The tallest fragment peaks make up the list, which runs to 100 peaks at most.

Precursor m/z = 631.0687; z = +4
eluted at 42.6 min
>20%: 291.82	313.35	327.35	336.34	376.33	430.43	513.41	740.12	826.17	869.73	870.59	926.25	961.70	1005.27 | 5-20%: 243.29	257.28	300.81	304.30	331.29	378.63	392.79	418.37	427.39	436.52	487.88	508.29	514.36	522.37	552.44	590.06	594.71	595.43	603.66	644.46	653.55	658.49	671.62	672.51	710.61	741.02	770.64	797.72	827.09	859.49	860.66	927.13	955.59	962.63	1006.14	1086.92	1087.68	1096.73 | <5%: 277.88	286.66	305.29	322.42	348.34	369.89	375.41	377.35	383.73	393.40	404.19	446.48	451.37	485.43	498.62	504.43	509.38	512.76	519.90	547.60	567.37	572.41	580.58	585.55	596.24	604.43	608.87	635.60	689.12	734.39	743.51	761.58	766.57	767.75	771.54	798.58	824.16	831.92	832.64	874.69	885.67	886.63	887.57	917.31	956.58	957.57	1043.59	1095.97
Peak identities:
* 257.28 = b2^2
* 300.81 = b3^2
* 313.35 = y2-H2O
* 331.29 = y2
* 336.34 = b4^2
* 348.34 = a1
* 376.33 = b1
* 377.35 = b1 M+1
* 430.43 = y7^2
* 485.43 = a2
* 513.41 = b2
* 514.36 = b2 M+1
* 522.37 = b8^2
* 572.41 = a3
* 658.49 = y11^2
* 671.62 = b4
* 740.12 = y12^2
* 797.72 = y13^2
* 826.17 = y14^2
* 859.49 = y7
* 869.73 = y15^2
* 926.25 = y16^2
* 961.70 = y17^2
* 1005.27 = y18^2
* 1043.59 = b8
Proposed sequence: (itraq8)-AHSALSGDYVIEDVQGEDRR
How sure: 0.99
Modifications: an iTRAQ 8-plex tag on the N-terminus; Molecular formula: C99[13C]7H169N32[15N]O38; Matched intensity: 53%; Source protein: eEF1A lysine and N-terminal methyltransferase (Mettl13, A0A8I5ZV13); Protein positions: 390-409; Neutral mass: 2520.246 Da

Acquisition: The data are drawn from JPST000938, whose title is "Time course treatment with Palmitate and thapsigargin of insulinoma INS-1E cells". This one is from Rattus rattus. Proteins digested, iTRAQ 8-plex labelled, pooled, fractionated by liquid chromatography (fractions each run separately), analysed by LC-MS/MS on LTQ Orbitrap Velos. Sample conditions: material: INS-1E insulinoma cells; strain: INS-1E. The sample was digested using trypsin. Fragment spectra were generated by CID and measured on LTQ Orbitrap Velos. Fragment m/z values are accurate only to about 0.5.